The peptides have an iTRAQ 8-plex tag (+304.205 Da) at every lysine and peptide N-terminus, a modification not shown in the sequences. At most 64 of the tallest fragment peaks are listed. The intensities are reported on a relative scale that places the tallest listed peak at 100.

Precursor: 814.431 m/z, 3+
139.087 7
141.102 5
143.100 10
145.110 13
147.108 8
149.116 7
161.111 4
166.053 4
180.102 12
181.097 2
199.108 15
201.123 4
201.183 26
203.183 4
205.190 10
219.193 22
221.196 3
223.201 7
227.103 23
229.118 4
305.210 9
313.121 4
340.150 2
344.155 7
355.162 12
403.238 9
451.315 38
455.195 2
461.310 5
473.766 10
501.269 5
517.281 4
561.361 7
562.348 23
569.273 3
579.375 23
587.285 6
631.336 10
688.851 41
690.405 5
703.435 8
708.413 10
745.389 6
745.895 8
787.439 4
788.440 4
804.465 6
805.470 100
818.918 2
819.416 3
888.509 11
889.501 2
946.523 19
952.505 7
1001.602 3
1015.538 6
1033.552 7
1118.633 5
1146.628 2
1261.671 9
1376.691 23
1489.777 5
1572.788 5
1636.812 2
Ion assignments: y1 +K = 451.315 | y2 +Q = 579.375 | y3 +E = 708.413 | y4 +P = 805.470 | y4++ = 403.238 | y5 +M[Oxidation] = 952.505 | b1 +R = 461.310 | b3 +LE = 703.435 | b6 +AGD = 946.523 | b6++ = 473.766 | b7 +S = 1033.552 | b7++ = 517.281 | b8 +I = 1146.628 | b9 +D = 1261.671 | b9++ = 631.336 | b10 +D = 1376.691 | b10++ = 688.851 | b11 +L = 1489.777 | b11++ = 745.389 | b12 +M[Oxidation] = 1636.812 | b12++ = 818.918 | y2-H2O = 561.361 | y2-NH3 = 562.348 | y3-H2O = 690.405 | y4-NH3 = 788.440 | y5-CH4SO = 888.509 | b7-H2O = 1015.538 | PE-CO internal = 199.108 | SI internal = 201.123 | PE internal = 227.103 | ID internal = 229.118 | PEQ internal = 355.162 | intact tag = 305.210 | b11++ iso1 = 745.895 | b12++ iso1 = 819.416
Sequence: RLEAGDSIDDLM[Oxidation]PEQK
Conf.: 0.99
Also possible: nothing close
Calculated mass: 2440.2729 Da | Intensity explained: 70% | Cleavages seen: 12 of 15 | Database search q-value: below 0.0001 | Source protein: creatine kinase (CKB, A0A3Q1GAZ8) | Taxon: Acanthochromis polyacanthus | Residues the ladder does not order: L2-E3, A4-D6

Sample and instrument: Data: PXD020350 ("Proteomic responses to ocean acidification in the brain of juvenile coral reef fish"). Species of origin: Acanthochromis polyacanthus. Experimental condition: material: whole brain; time: juvenile, 5 weeks old; extract: protein, tryptic peptides, SCX fractionated; mixed channels: control and elevated CO2 (short-term, long-term, inter-generational) for sensitive and tolerant parental phenotypes. Protein cleavage by trypsin. MS instrument: Q Exactive HF.